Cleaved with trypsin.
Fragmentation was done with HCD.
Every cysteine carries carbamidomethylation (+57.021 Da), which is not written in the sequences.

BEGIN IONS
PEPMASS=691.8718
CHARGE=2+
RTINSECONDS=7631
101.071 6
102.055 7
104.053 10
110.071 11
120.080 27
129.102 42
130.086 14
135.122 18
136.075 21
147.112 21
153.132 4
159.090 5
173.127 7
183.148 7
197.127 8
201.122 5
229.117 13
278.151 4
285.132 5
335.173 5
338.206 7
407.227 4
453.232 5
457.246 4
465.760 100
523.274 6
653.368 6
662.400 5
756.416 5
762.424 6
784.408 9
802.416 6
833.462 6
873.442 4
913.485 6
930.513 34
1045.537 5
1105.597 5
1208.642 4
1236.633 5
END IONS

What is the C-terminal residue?
K, lysine.

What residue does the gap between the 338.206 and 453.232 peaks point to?
For a gap of 115.026, the match is aspartate (D), with residue mass 115.027.

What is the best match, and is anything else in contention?
  [-17.0265]-QILDPAARVTGMK - firm

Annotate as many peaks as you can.
147.112  y1 +K
278.151  y2 +M
335.173  y3 +G
762.424  y7
833.462  y8 +A
930.513  y9 +P
465.760  y9 2+
1045.537  y10 +D
523.274  y10 2+
338.206  b3 +[-17.0265]-QIL
453.232  b4 +D
1105.597  b11
1236.633  b12 +M
129.102  y1-H2O
130.086  y1-NH3
913.485  y9-NH3
457.246  y9-NH3 2+
197.127  a2
1208.642  a12
173.127  internal VT-CO
201.122  internal VT
229.117  internal LD
101.071  imm Q
104.053  imm M